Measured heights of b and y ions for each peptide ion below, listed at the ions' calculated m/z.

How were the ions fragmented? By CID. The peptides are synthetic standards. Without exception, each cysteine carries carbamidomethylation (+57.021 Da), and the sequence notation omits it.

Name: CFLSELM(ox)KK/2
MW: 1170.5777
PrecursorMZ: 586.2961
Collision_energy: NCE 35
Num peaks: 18
268.1673 1 y4++
275.2078 6 y2+
308.1064 51 b2+
376.2046 3 y6++
421.1904 47 b3+
422.2432 20 y3+
432.7466 8 y7++
506.2808 11 y8++
508.2224 13 b4+
535.3272 22 y4+
637.2650 7 b5+
664.3698 20 y5+
750.3491 7 b6+
751.4019 100 y6+
864.4859 83 y7+
897.3845 6 b7+
1011.5543 2 y8+
1025.4795 12 b8+

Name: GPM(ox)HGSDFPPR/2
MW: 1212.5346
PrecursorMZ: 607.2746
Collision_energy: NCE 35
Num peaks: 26
175.1190 3 y1+
272.1717 27 y2+
292.1183 1 b6++
302.1169 5 b3+
316.1635 2 y5++
369.2245 22 y3+
388.1903 4 y7++
423.1660 6 b8++
439.1758 12 b4+
456.7198 20 y8++
471.6924 30 b9++
496.1973 11 b5+
516.2929 100 y4+
520.2188 7 b10++
530.2375 24 y9++
578.7639 45 y10++
583.2293 9 b6+
631.3198 4 y5+
698.2562 60 b7+
718.3519 11 y6+
775.3734 35 y7+
845.3246 20 b8+
912.4323 32 y8+
942.3774 49 b9+
1039.4302 5 b10+
1059.4677 4 y9+

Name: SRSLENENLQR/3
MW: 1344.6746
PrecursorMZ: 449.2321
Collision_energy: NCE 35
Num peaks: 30
152.0924 1 y2++
166.0899 1 b3++
175.1190 7 y1+
208.6344 3 y3++
222.6319 1 b4++
244.1404 6 b2+
265.6559 8 y4++
287.1532 8 b5++
303.1775 25 y2+
330.1772 4 y5++
331.1725 1 b3+
344.1747 16 b6++
387.1987 17 y6++
408.6960 29 b7++
416.2616 29 y3+
444.2565 5 b4+
465.7174 12 b8++
508.2620 4 y8++
522.2595 11 b9++
530.3045 100 y4+
551.7780 2 y9++
573.2991 21 b5+
586.2888 10 b10++
629.8286 1 y10++
659.3471 4 y5+
687.3420 13 b6+
773.3900 2 y6+
816.3846 4 b7+
902.4326 1 y7+
930.4276 1 b8+

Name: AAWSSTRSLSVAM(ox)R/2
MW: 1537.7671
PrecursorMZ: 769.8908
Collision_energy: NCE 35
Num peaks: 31
322.1544 1 y2+
329.1608 7 b3+
390.2076 1 y7++
393.1915 4 y3+
416.1928 3 b4+
424.2065 1 b8++
468.2582 1 y8++
492.2599 3 y4+
503.2249 1 b5+
518.7820 3 y9++
524.2645 1 b10++
562.2980 6 y10++
579.2919 9 y5+
604.2725 4 b6+
605.8141 4 y11++
609.3173 1 b12++
682.8350 3 b13++
692.3760 7 y6+
698.8537 5 y12++
734.3723 5 y13++
760.3737 100 b7+
779.4080 7 y7+
847.4057 5 b8+
960.4897 13 b9+
1036.5568 1 y9+
1047.5217 8 b10+
1123.5889 1 y10+
1146.5902 21 b11+
1210.6208 1 y11+
1217.6273 14 b12+
1364.6627 9 b13+

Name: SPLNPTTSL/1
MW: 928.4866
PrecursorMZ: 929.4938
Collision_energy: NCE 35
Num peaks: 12
298.1761 2 b3+
320.1816 3 y3+
412.2191 30 b4+
421.2293 2 y4+
509.2718 4 b5+
518.2820 100 y5+
610.3195 17 b6+
632.3250 36 y6+
711.3672 48 b7+
745.4091 10 y7+
798.3992 37 b8+
842.4618 3 y8+

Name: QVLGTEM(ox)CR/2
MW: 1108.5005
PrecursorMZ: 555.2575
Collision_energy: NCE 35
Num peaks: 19
175.1190 1 y1+
228.1343 13 b2+
335.1496 8 y2+
341.2183 12 b3+
356.6413 1 y5++
385.1520 13 y6++
398.2398 2 b4+
441.6940 100 y7++
482.1850 25 y3+
491.2282 2 y8++
499.2875 2 b5+
611.2276 31 y4+
628.3301 1 b6+
712.2753 15 y5+
769.2968 72 y6+
775.3655 2 b7+
882.3808 51 y7+
935.3961 1 b8+
981.4492 1 y8+

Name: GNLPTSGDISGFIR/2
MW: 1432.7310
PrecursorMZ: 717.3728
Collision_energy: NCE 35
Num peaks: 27
285.1557 4 b3+
288.2030 2 y2+
382.2085 1 b4+
435.2714 1 y3+
476.2484 1 y9++
483.2562 1 b5+
492.2929 6 y4+
526.7722 1 y10++
570.2882 3 b6+
575.2986 100 y11++
579.3250 11 y5+
627.3097 1 b7+
631.8406 22 y12++
688.8621 1 y13++
692.4090 5 y6+
742.3366 2 b8+
807.4359 4 y7+
855.4207 5 b9+
864.4574 10 y8+
942.4527 2 b10+
951.4894 8 y9+
999.4742 1 b11+
1052.5371 4 y10+
1146.5426 3 b12+
1149.5898 39 y11+
1259.6266 3 b13+
1262.6740 1 y12+